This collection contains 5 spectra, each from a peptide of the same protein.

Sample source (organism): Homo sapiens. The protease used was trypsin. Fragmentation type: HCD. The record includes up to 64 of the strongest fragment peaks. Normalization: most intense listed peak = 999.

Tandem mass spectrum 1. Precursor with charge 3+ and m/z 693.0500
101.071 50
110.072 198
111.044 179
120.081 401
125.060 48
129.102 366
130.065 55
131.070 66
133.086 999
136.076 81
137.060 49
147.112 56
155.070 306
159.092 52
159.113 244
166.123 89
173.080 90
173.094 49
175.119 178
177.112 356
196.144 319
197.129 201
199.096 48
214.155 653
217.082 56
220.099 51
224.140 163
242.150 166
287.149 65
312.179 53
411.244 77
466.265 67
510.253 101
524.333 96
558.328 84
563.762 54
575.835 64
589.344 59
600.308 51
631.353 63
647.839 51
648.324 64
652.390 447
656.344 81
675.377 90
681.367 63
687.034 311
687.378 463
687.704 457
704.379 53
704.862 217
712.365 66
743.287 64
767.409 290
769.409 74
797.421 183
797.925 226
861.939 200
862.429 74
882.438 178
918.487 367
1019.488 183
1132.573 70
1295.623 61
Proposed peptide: QILEGLKYLHDN(+0.98)QIVHR
Estimated probability: 85%
Runners-up: QILEGLKYLHDNQ(+0.98)IVHR - 5%
The doubt is over which residue is modified.
Marked peaks (first sequence):
101.071 → a1
110.072 → H immonium
136.076 → Y immonium
175.119 → y1
214.155 → a2
224.140 → b2-H2O
242.150 → b2
312.179 → y2
411.244 → y3
466.265 → b4-H2O
510.253 → y8++
524.333 → y4
589.344 → b10-H2O++
648.324 → y10++
652.390 → y5
687.034 → prec-H2O+++
687.378 → prec-NH3+++
704.379 → b12-H2O++
704.862 → b12-NH3++
712.365 → y11++
767.409 → y6
797.421 → y13++
797.925 → y13++ isotope
861.939 → y14++
882.438 → y7
918.487 → y15++
1019.488 → y8
1132.573 → y9
1295.623 → y10

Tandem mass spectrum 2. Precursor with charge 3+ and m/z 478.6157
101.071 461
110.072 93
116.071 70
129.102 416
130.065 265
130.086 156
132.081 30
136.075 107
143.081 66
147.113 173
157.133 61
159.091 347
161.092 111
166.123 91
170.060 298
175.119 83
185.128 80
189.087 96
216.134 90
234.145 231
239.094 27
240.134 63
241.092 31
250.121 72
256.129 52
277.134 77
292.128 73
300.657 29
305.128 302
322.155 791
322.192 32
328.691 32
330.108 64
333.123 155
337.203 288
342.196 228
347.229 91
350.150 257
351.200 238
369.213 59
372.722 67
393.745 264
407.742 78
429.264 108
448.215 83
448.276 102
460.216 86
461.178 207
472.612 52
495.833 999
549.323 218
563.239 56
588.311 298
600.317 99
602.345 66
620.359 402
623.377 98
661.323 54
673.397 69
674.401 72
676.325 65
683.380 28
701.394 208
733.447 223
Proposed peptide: STDRKIIATTLSK
Estimated probability: 99%
Marked peaks:
129.102 → y1-H2O
130.086 → y1-NH3
147.113 → y1
161.092 → a2
189.087 → b2
216.134 → y2-H2O
234.145 → y2
342.196 → b6-H2O++
347.229 → y3
351.200 → b6++
407.742 → b7++
448.276 → y4
460.216 → b4
472.612 → prec-H2O+++
549.323 → y5
588.311 → b5
602.345 → y6-H2O
620.359 → y6
623.377 → y11++
673.397 → a6
683.380 → b6-H2O
701.394 → b6
733.447 → y7

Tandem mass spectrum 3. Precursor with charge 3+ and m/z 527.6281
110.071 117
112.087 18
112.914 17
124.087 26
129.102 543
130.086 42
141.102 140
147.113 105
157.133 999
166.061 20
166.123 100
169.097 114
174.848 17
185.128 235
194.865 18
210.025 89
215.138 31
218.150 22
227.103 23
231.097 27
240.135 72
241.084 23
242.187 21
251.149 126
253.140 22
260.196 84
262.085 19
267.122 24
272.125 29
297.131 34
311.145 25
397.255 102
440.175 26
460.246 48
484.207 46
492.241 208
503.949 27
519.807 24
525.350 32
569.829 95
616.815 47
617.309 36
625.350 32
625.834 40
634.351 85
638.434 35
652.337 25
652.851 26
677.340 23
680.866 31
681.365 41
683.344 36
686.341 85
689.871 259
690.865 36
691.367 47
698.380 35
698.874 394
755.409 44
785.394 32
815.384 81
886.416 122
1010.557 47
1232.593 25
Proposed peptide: AIEEKDQEIKHLK
Estimated probability: 99%
Marked peaks:
110.071 → H immonium
129.102 → y1-H2O
130.086 → y1-NH3
147.113 → y1
157.133 → a2
185.128 → b2
242.187 → y2-H2O
251.149 → int(HL)
260.196 → y2
397.255 → y3
503.949 → y12+++
525.350 → y4
569.829 → y9++
625.350 → y10-H2O++
625.834 → y10-NH3++
634.351 → y10++
638.434 → y5
652.337 → b11-H2O++
686.341 → b6
689.871 → y11-H2O++
698.874 → y11++
755.409 → y12++
1010.557 → y8

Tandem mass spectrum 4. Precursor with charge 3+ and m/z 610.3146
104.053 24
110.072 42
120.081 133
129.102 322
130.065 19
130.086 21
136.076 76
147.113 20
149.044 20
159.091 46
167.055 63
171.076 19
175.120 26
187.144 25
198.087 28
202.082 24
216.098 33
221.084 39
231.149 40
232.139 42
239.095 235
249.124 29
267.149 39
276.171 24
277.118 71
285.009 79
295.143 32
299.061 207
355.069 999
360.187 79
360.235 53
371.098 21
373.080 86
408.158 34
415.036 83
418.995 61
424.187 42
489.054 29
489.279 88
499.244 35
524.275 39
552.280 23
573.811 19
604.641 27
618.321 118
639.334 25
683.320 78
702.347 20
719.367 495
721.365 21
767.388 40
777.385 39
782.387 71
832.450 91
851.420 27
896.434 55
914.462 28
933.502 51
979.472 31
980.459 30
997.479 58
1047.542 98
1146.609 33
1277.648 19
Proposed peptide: KFFEMVNTITEEKGR
Estimated probability: 99%
Marked peaks:
104.053 → M immonium
120.081 → F immonium
175.120 → y1
232.139 → y2
276.171 → b2
360.187 → y6++
360.235 → y3
408.158 → int(FEM)
424.187 → int(FFE)
489.279 → y4
499.244 → b8++
524.275 → y9++
552.280 → b4
573.811 → y10++
604.641 → prec-NH3+++
618.321 → y5
639.334 → y11++
683.320 → b5
702.347 → y6-NH3
719.367 → y6
777.385 → y13++
782.387 → b6
832.450 → y7
896.434 → b7
933.502 → y8
979.472 → b8-H2O
980.459 → b8-NH3
997.479 → b8
1047.542 → y9
1146.609 → y10
1277.648 → y11

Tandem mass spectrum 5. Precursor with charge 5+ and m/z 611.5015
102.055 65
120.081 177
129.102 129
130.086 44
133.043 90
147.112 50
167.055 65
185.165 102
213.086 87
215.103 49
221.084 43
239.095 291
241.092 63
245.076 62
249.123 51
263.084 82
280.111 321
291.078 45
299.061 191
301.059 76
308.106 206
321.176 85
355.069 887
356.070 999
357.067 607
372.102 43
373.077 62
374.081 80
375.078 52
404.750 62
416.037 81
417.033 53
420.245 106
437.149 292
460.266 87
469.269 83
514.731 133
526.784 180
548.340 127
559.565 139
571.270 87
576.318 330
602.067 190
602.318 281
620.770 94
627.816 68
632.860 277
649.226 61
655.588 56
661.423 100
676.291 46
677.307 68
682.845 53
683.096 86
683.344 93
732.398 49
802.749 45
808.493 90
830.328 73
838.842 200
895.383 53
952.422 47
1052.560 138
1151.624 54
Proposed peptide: C(+57.02)FEPDPDKRAC(+57.02)ANDLLVDEFLKVSSK
Estimated probability: 99%
Marked peaks:
102.055 → E immonium
120.081 → F immonium
129.102 → y1-H2O
130.086 → y1-NH3
133.043 → a1
147.112 → y1
280.111 → a2
308.106 → b2
321.176 → y3
404.750 → y7++
420.245 → y4
437.149 → b3
460.266 → y8-H2O++
469.269 → y8++
526.784 → y9++
548.340 → y5
559.565 → b14+++
576.318 → y10++
632.860 → y11++
649.226 → b5
661.423 → y6
808.493 → y7
830.328 → b14-NH3++
838.842 → b14++
895.383 → b15++
1052.560 → y9
1151.624 → y10

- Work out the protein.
  Mitogen-activated protein kinase kinase kinase 5 (MAP3K5, Q99683).

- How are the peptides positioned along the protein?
  KFFEMVNTITEEKGR (645-659), QILEGLKYLHDNQIVHR (786-802), CFEPDPDKRACANDLLVDEFLKVSSK (918-943), STDRKIIATTLSK (1100-1112), AIEEKDQEIKHLK (1273-1285).

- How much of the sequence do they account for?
  Sequence coverage is 6% (84 of 1374 residues).